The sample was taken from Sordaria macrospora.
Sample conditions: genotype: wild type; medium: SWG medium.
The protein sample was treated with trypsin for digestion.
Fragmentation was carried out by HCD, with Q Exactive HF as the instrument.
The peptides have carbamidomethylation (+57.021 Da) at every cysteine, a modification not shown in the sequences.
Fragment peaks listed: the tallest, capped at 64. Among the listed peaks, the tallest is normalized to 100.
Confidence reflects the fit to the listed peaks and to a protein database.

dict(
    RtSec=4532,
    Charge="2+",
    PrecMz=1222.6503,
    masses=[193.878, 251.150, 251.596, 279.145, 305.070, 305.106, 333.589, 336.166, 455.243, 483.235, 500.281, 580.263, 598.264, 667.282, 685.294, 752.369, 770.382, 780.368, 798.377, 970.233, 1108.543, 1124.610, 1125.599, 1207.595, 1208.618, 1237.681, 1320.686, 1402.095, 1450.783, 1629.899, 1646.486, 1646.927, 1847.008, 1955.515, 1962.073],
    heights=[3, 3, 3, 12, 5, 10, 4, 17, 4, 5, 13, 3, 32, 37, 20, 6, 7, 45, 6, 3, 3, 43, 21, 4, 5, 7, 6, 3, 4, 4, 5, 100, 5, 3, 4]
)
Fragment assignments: {"500.281": "y4", "1124.610": "y10", "1237.681": "y11", "1450.783": "y13", "1646.927": "y15", "1847.008": "y17", "1962.073": "y18", "279.145": "b2", "336.166": "b3", "483.235": "b4", "598.264": "b5", "685.294": "b6", "798.377": "b7", "1108.543": "b10", "1207.595": "b11", "1320.686": "b12", "1629.899": "y15-NH3", "667.282": "b6-H2O", "780.368": "b7-H2O", "251.150": "a2", "455.243": "a4", "770.382": "a7"}
Shortlist: {"[+27.9949]-HLGFDSIPVNVIPVTQAQPVER": 0.90}
Modified residues: formylation on the N-terminus
Elemental formula: C110H174N30O33
Error: +0.0 ppm
Backbone bonds with an ion: 11 of 21
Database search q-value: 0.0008
Protein match: 40S ribosomal protein S17 (SMACR_07374, A0A8S8ZJZ2)